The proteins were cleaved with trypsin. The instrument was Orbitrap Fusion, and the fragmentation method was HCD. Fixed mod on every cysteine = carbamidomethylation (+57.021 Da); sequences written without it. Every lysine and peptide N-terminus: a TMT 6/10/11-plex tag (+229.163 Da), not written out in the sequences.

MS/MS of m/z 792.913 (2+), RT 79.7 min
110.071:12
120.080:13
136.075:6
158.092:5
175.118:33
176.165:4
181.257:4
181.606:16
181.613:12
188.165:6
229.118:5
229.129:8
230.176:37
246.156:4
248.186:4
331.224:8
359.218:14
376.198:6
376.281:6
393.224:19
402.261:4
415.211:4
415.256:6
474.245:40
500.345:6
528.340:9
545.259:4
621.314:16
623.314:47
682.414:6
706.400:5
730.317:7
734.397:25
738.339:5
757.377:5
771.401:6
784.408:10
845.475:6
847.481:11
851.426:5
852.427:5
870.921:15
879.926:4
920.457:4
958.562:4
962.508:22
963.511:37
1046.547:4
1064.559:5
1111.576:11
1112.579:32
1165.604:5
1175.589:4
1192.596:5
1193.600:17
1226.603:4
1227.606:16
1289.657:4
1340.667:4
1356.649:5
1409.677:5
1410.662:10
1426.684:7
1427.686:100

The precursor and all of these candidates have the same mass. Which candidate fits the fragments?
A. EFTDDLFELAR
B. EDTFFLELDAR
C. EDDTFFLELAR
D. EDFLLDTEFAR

D, that is, EDFLLDTEFAR.

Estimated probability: 99%
Labelled peaks: 120.080 Imm-F; 158.092 y1-17; 175.118 y1; 229.118 internal LD; 229.129 y2-17; 246.156 y2; 331.224 a1; 359.218 b1; 376.198 y3-17; 393.224 y3; 474.245 b2; 621.314 b3; 623.314 y5; 706.400 a4; 734.397 b4; 738.339 y6; 784.408 prec-17^2; 847.481 b5; 851.426 y7; 852.427 y7 M+1; 962.508 b6; 1111.576 y9; 1192.596 b8; 1226.603 y10